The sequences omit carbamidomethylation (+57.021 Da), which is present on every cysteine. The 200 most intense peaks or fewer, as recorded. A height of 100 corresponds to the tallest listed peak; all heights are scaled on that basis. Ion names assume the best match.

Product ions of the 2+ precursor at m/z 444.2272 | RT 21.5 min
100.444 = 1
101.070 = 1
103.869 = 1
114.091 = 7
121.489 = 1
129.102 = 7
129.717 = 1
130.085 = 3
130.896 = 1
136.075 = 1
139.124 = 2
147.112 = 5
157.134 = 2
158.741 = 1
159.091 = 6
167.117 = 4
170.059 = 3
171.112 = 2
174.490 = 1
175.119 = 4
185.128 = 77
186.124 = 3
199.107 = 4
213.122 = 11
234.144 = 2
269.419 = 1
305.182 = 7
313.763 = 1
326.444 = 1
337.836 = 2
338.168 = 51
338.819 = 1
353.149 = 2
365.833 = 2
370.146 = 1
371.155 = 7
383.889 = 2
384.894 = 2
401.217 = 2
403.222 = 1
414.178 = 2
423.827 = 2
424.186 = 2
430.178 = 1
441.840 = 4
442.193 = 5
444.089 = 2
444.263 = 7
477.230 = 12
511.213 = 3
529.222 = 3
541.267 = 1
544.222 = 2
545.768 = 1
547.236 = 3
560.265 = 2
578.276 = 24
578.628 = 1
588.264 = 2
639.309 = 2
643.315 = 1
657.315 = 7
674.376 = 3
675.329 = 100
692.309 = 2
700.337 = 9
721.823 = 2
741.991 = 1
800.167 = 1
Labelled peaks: 675.329 y7+, 185.128 a2+, 338.168 y7++, 578.276 y6+, 477.230 y5+, 213.122 b2+, 371.155 int PTGD, 657.315 y7-H2O+, 305.182 y3+, 129.102 y1-H2O+, 147.112 y1+, 442.193 int PTGDA, 199.107 int PT, 529.222 int PTGDAS, 130.085 y1-NH3+, 560.265 y6-H2O+, 234.144 y2+, 171.112 int PT-CO
Plausible peptides: {"[+42.0106]-AVPTGDASK": "confident, 99%"}
Modified residues: acetylation on the N-terminus | Formula: C37H62N10O15 | Mass error: +0.3 ppm | Bonds covered: 6 of 8 | Source protein: Filamin-A (FLNA, P21333) | Position in protein: 1636-1644 | Order not shown by the fragments: A1-V2, G5-D6

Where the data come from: The analysed material came from Homo sapiens. Peptides were generated by digestion with trypsin. Acquired with HCD fragmentation.